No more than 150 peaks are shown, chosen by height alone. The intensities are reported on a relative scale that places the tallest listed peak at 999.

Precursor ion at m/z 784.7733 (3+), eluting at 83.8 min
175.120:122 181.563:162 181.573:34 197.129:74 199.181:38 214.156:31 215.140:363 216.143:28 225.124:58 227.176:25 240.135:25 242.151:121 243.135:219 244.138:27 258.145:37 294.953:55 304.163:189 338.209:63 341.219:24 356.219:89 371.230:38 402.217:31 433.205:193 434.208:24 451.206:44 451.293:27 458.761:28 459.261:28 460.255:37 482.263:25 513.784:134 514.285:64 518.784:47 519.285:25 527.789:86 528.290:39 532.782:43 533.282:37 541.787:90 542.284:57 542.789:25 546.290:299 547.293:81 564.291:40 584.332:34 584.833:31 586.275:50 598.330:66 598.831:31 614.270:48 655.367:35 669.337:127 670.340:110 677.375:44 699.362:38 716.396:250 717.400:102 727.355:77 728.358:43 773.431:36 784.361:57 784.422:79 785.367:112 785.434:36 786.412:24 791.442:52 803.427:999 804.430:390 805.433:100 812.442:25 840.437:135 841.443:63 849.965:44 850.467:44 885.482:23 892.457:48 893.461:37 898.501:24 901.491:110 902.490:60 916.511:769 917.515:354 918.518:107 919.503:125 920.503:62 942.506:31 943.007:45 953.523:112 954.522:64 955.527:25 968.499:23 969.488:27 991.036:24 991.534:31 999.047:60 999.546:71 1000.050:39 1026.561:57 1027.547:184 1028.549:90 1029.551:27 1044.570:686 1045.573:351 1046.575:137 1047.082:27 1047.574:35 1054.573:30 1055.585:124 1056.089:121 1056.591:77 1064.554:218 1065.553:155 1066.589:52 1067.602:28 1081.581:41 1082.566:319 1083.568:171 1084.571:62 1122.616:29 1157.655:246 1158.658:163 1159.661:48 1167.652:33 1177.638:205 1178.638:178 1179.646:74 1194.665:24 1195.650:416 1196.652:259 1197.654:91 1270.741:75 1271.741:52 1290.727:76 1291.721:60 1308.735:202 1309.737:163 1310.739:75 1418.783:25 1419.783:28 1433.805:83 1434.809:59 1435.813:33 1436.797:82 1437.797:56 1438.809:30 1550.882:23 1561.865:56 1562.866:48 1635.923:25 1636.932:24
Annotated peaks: y1 (175.120), y2 (304.163), y3 (433.205), y4 (546.290), y5 (716.396), y6 (803.427), y6(2+) (402.217), y7 (916.511), y7(2+) (458.761), y8 (1044.570), y9 (1157.655), y10 (1270.741), y11 (1433.805), y12 (1561.865), y13(2+) (849.965), y14(2+) (885.482), y15(2+) (942.506), y16(2+) (999.047), y17(2+) (1055.585), b2 (243.135), b3 (356.219), b7 (791.442), b8 (919.503), b8(2+) (460.255), b9 (1082.566), b9(2+) (541.787), b10 (1195.650), b10(2+) (598.330), b11 (1308.735), b12 (1436.797), y7-18 (898.501), y8-18 (1026.561), y8-17 (1027.547), y8-18(2+) (513.784), b2-18 (225.124), b3-18 (338.209), b4-18 (451.293), b7-18 (773.431), b8-18 (901.491), b9-18 (1064.554), b9-18(2+) (532.782), b10-18 (1177.638), b11-18 (1290.727), b12-18 (1418.783), a2 (215.140), a9 (1054.573), a10 (1167.652), int. LL-28 (199.181), int. IQ-28 (214.156), int. LL (227.176), int. SK(ac)-18 (240.135), int. IQ (242.151), int. SK(ac) (258.145), int. LLN (341.219), int. LSK(ac) (371.230), int. NAHQ (451.206), int. K(ac)IEE (542.284), a2 isotope (216.143), b2 isotope (244.138), y3 isotope (434.208), y7(2+) isotope (459.261), y8-18(2+) isotope (514.285), b9-18(2+) isotope (533.282), y4 isotope (547.293), b10(2+) isotope (598.831), y5 isotope (717.400), y6 isotope (804.430), y6 2nd isotope (805.433), y13(2+) isotope (850.467), b8-18 isotope (902.490), y7 isotope (917.515), y7 2nd isotope (918.518), b8 isotope (920.503), y15(2+) isotope (943.007), y16(2+) isotope (999.546), y16(2+) 2nd isotope (1000.050), y8-17 isotope (1028.549), y8-17 2nd isotope (1029.551), y8 isotope (1045.573), y8 2nd isotope (1046.575), y8 3rd isotope (1047.574), y17(2+) isotope (1056.089), y17(2+) 2nd isotope (1056.591), b9-18 isotope (1065.553), b9 isotope (1083.568), b9 2nd isotope (1084.571), y9 isotope (1158.658), y9 2nd isotope (1159.661), b10-18 isotope (1178.638), b10-18 2nd isotope (1179.646), b10 isotope (1196.652), b10 2nd isotope (1197.654), y10 isotope (1271.741), b11-18 isotope (1291.721), b11 isotope (1309.737), b11 2nd isotope (1310.739), b12-18 isotope (1419.783), y11 isotope (1434.809), y11 2nd isotope (1435.813), b12 isotope (1437.797), b12 2nd isotope (1438.809), y12 isotope (1562.866)
Top candidate: ELLLNAHQYLIQLSK(ac)IEER
Confidence: 0.99
PTMs: acetylation on K15
Matched intensity: 84%
Backbone bonds with an ion: 17 of 18
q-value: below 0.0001
Observed mass: 2351.298 Da

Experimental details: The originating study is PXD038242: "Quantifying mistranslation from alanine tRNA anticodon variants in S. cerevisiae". Species sampled: Saccharomyces cerevisiae. Sample conditions: material: cells; medium: medium lacking leucine and uracil. Peptides were produced with trypsin as the protease. For these measurements the instrument was Orbitrap Eclipse and fragmentation was done by HCD.